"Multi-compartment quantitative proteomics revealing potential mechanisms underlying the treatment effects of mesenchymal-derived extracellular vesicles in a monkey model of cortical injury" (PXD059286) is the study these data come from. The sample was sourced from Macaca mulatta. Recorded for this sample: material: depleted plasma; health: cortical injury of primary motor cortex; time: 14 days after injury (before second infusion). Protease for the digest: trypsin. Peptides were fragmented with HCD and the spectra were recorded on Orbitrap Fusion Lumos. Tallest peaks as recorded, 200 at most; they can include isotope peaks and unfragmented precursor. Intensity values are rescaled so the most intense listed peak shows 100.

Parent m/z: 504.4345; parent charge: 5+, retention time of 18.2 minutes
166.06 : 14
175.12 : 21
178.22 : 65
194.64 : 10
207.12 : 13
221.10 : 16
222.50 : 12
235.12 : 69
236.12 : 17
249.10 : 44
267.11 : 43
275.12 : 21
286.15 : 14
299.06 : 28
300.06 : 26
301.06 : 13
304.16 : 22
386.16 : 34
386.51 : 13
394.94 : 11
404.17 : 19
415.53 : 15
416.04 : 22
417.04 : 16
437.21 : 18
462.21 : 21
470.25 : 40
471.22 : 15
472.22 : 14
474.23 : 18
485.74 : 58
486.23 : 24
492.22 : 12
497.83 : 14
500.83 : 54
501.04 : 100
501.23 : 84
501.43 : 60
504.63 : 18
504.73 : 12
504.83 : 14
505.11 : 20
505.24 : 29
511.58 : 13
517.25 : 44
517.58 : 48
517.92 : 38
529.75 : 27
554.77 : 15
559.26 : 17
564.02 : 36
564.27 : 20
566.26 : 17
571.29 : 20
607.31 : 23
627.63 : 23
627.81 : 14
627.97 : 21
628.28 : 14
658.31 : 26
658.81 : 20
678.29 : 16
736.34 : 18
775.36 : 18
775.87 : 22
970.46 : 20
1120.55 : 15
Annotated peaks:
ion	m/z
y1 +R	175.12
y4 +GTH	470.25
y5 +H	607.31
y5++	304.16
y6 +E	736.34
y7++ +H	437.21
y8 +P	970.46
y8++	485.74
y10+++ +HH	415.53
y11++ +A	658.31
y13++ +PH	775.36
y13+++	517.25
y16+++ +GHH	627.63
b2 +EH	267.11
b3 +H	404.17
b12+++	471.22
b2-H2O	249.10
b3-H2O	386.16
precursor-H2O^5	500.83
precursor-NH3^5	501.04
HP-CO internal	207.12
HP internal	235.12
HH internal	275.12
PHGHH internal	566.26
HP internal iso1	236.12
precursor-NH3^5 iso1	501.23
precursor-NH3^5 iso2	501.43
y13+++ iso1	517.58
y13+++ iso2	517.92
y11++ iso1	658.81
Possible sequences: {"EHHPHGHHPHAHHPHEHGTHR": 0.99}
Molecular formula: C108H144N46O27
Calculated mass: 2517.1309 Da
Precursor error: +2.1 ppm
Share of listed intensity explained: 60%
Cleavages seen: 13 of 20
Termini: one end was not made by the enzyme
Order not fixed by the main ion series: E1-H2, P4-H5, G6-H8, P9-H10, G18-H20